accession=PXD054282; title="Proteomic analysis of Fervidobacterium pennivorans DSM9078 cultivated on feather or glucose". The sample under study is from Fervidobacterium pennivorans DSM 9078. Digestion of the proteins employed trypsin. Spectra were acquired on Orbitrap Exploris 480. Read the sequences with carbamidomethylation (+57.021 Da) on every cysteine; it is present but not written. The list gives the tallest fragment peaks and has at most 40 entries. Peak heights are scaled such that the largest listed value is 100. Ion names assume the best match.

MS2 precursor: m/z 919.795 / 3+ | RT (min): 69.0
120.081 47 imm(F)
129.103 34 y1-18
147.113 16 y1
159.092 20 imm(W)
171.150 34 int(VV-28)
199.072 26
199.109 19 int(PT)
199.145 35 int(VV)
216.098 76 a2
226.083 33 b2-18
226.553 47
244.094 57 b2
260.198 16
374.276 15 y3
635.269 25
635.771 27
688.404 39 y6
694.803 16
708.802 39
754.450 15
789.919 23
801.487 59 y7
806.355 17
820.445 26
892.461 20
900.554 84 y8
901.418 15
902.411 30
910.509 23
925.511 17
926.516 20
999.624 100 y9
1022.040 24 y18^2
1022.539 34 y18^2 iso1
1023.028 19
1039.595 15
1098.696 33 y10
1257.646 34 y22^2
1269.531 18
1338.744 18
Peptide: NEPTWSPHYDNGNFVVVINAEKVK
Probability correct: 0.90
Modifications: none | Source protein: Large ribosomal subunit protein uL13 (rplM, H9U9R4) | Order not shown by the fragments: N1-E2, P3-S6, P7-F14, N19-E21, K22-V23